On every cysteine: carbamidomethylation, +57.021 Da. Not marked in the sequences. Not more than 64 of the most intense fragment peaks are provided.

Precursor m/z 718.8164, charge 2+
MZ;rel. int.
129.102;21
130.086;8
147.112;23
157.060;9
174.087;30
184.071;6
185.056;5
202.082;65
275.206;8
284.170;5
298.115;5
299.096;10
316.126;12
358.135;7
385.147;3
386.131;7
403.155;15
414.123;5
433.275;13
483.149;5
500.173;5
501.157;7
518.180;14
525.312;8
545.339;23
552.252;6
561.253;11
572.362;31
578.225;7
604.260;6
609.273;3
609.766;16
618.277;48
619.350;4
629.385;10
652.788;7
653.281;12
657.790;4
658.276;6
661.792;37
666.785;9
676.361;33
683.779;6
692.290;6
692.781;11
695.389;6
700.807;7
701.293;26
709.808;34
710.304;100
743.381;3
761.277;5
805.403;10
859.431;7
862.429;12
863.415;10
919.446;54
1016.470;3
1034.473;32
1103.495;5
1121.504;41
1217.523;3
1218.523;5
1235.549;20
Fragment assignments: y1 +K (147.112) | y2 +K (275.206) | y4 +GT (433.275) | y7 +GGE (676.361) | y8 +E (805.403) | y9 +G (862.429) | y10 +G (919.446) | y11 +D (1034.473) | y12 +S (1121.504) | y12^2+ (561.253) | y13 +N (1235.549) | y13^2+ (618.277) | y14^2+ +S (661.792) | b2 +NS (202.082) | b3 +N (316.126) | b4 +S (403.155) | b5 +D (518.180) | y1-H2O (129.102) | y1-NH3 (130.086) | y11-H2O (1016.470) | y12-H2O (1103.495) | y12-H2O^2+ (552.252) | y13-NH3 (1218.523) | y13-H2O^2+ (609.273) | y13-NH3^2+ (609.766) | y14-H2O^2+ (652.788) | y14-NH3^2+ (653.281) | b2-H2O (184.071) | b2-NH3 (185.056) | b3-H2O (298.115) | b3-NH3 (299.096) | b4-H2O (385.147) | b4-NH3 (386.131) | b5-H2O (500.173) | b5-NH3 (501.157) | a2 (174.087) | parent-H2O^2+ (709.808) | parent-NH3^2+ (710.304)
Sequence: NSNSDGGEGGEGTKK 0.99
Modified residues: none; Molecular formula: C54H89N19O27; Monoisotopic mass: 1435.6175 Da; Matched intensity: 77%; Protein match: ADP-ribosylation factor GTPase-activating protein 1 (ARFGAP1, Q8N6T3); Residues: 375-389; Organism: Homo sapiens

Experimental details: Taxon: Homo sapiens. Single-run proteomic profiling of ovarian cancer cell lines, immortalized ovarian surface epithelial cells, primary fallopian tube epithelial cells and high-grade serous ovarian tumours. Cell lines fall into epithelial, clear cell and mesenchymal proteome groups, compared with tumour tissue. Experimental condition: material: primary fallopian tube epithelial cells. Proteins were digested with trypsin. Fragmentation: HCD.